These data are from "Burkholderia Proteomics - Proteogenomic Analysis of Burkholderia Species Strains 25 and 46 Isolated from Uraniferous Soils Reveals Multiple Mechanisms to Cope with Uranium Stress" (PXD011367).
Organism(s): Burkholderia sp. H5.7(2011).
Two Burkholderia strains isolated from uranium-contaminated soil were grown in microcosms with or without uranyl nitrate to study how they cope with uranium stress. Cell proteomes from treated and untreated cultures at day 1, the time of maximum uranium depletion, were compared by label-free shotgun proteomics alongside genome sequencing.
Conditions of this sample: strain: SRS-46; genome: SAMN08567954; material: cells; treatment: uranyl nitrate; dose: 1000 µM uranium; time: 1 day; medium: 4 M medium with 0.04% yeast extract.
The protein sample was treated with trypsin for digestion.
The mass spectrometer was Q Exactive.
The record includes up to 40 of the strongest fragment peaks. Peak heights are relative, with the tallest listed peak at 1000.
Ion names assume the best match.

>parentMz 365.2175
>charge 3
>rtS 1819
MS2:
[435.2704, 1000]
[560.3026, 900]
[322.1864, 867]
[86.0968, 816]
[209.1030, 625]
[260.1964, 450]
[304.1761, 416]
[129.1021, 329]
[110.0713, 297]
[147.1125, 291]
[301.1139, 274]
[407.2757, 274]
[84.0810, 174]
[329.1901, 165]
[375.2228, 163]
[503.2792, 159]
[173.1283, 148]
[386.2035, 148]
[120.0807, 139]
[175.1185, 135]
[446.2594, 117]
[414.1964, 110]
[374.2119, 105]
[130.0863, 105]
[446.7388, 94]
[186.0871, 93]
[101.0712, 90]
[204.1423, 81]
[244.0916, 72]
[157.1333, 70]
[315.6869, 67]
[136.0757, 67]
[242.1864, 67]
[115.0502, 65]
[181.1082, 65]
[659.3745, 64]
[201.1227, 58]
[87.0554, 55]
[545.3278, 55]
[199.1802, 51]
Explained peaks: 147.1125 y_1; 260.1964 y_2; 375.2228 y_3; 446.2594 y_4; 503.2792 y_5; 560.3026 y_6; 659.3745 y_7; 209.1030 b_2; 322.1864 b_3; 435.2704 b_4; 129.1021 y_1-H2O; 130.0863 y_1-NH3; 242.1864 y_2-H2O; 304.1761 b_3-H2O; 315.6869 b_7-H2O 2+; 181.1082 a_2; 407.2757 a_4; 87.0554 internal GG-CO; 115.0502 internal GG; 186.0871 internal GGA; 244.0916 internal GAD; 301.1139 internal GGAD; 84.0810 imm. K-NH3; 86.0968 imm. L/I; 110.0713 imm. H
Putative peptide: HALIVGGADLK (firm)
Chemical formula: C49H84N14O14 | Theoretical neutral mass: 1092.6291 Da | Mass error: +1.4 ppm | Residues the ladder does not order: H1-A2